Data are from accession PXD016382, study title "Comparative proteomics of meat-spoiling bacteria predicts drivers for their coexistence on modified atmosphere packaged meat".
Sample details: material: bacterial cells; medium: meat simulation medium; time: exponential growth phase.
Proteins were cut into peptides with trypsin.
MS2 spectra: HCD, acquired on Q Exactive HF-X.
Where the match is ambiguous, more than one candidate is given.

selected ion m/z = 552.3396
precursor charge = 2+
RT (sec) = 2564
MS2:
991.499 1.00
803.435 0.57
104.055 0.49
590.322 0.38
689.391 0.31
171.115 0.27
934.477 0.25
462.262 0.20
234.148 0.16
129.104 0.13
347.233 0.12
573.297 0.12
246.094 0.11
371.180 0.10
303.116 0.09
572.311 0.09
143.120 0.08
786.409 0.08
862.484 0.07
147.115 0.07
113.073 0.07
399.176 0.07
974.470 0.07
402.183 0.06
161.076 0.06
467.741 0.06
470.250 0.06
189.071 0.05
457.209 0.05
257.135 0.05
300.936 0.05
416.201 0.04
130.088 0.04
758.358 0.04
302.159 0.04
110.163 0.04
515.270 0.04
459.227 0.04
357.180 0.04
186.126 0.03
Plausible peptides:
#1 KLFEIVAQR, probability 0.60
Neutral mass: 1102.665 Da
Peak identities: y7 (862.484)